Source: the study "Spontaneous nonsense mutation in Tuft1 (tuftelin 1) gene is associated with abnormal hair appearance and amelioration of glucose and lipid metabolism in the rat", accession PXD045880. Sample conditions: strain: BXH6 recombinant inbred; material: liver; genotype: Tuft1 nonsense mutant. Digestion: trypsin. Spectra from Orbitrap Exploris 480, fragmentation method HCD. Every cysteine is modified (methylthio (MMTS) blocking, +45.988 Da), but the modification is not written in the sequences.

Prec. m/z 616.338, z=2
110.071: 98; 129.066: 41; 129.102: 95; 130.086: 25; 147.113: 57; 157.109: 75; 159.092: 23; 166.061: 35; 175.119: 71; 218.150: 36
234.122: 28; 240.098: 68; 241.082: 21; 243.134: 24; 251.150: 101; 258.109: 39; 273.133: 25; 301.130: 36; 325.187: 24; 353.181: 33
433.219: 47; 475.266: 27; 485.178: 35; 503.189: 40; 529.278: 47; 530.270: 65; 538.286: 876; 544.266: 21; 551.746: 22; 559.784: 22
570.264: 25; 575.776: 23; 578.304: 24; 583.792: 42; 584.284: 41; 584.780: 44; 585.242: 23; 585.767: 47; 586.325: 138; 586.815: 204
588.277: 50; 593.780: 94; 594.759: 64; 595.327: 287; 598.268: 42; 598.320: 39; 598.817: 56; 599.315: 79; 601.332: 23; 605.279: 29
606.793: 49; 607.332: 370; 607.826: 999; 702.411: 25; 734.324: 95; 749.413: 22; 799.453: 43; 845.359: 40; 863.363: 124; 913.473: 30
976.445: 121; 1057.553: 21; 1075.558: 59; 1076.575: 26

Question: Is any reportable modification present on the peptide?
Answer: The answer is no.

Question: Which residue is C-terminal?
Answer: R, that is, arginine.

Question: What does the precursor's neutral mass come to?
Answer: Neutral mass: 1230.661 Da; formula: (m/z − 1.00728) × 2.

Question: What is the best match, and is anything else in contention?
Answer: RFELRPGSGGR 95%

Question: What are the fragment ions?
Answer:
mz,ion
175.119,y1
530.270,y6
1075.558,y10
538.286,y10++
433.219,b3
702.411,b5
799.453,b6
1057.553,b10
529.278,b10++
157.109,y1-H2O
607.332,prec-H2O++
607.826,prec-NH3++
243.134,internal EL
Likely interfering peptide: EQLEEEEEAK, charge 2, m/z 617.28; its peaks: y1 147.113, y2 218.150, b2 258.109, y5 605.279, y6 734.324, y7 863.363, y8 976.445